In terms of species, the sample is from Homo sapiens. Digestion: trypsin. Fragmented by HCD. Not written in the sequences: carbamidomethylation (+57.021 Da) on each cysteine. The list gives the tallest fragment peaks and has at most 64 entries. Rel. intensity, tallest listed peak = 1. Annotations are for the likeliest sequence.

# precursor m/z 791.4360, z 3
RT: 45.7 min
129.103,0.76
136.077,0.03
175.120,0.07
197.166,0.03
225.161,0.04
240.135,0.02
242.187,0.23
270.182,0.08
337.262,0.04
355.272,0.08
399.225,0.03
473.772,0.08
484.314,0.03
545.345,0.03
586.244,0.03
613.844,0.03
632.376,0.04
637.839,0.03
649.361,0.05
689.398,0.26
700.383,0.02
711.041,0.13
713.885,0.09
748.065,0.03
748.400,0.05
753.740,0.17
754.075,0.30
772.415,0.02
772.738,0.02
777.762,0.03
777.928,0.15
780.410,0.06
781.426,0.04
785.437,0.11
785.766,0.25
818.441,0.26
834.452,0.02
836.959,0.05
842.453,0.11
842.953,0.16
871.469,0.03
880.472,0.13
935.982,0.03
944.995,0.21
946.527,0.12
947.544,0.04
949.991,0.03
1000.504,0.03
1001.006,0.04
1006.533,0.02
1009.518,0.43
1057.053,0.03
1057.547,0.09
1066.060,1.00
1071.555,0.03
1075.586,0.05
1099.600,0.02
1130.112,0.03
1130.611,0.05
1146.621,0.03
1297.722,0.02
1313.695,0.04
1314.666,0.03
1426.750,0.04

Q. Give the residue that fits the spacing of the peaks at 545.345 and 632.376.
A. They sit 87.031 apart, and that matches serine (S) (residue mass 87.032).

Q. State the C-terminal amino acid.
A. The residue is arginine (R).

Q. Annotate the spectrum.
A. 175.120 = y1 +R; 545.345 = y5; 632.376 = y6 +S; 689.398 = y7 +G; 818.441 = y8 +E; 946.527 = y9 +K; 473.772 = y9(2+); 1075.586 = y10 +E; 1146.621 = y11 +A; 637.839 = y12(2+) +Q; 780.410 = y14(2+) +RE; 836.959 = y15(2+) +L; 880.472 = y16(2+) +S; 944.995 = y17(2+) +E; 1009.518 = y18(2+) +E; 1066.060 = y19(2+) +L; 711.041 = y19(3+); 1130.112 = y20(2+) +K; 753.740 = y20(3+); 242.187 = b2 +LK; 355.272 = b3 +L; 484.314 = b4 +E; 700.383 = b6 +ES; 613.844 = b10(2+); 1297.722 = b11 +A; 649.361 = b11(2+); 1426.750 = b12 +E; 713.885 = b12(2+); 777.928 = b13(2+) +K; 842.453 = b14(2+) +E; 949.991 = b17(2+) +GSA; 1006.533 = b18(2+) +L; 1099.600 = b20(2+) +SV; 871.469 = y16-H2O(2+); 935.982 = y17-H2O(2+); 1000.504 = y18-H2O(2+); 1001.006 = y18-NH3(2+); 1057.053 = y19-H2O(2+); 225.161 = b2-NH3; 337.262 = b3-H2O; 785.437 = p-H2O(3+); 785.766 = p-NH3(3+); 754.075 = y20(3+) isotope; 842.953 = b14(2+) isotope; 1130.611 = y20(2+) isotope

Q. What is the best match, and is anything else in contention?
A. LKLEESLREQAEKEGSALSVR
How sure: 99%
Competing matches: none close